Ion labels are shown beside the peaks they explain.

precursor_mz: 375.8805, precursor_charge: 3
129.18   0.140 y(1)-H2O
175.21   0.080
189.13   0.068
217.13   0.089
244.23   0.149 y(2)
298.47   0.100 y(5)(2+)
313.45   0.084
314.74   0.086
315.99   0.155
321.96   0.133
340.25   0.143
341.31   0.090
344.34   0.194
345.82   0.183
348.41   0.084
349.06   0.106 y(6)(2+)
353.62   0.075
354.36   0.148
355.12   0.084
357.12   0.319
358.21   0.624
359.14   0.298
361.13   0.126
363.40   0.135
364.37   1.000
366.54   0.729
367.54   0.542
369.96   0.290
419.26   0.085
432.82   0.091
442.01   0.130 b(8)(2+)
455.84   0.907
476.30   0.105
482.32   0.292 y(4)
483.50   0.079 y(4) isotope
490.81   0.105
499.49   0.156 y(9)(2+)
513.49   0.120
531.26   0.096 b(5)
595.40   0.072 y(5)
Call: KTEATLTHPK
Assignment confidence: confident
Theoretical neutral mass: 1124.6190 Da
Explained intensity: 16%
Residues the ladder does not order: T2-A4, T7-H8, P9-K10

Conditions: The study's record names Bathymodiolus thermophilus and Bathymodiolus azoricus. Proteolytic enzyme: trypsin. Low-resolution MS/MS; allow 0.5 m/z on fragment masses.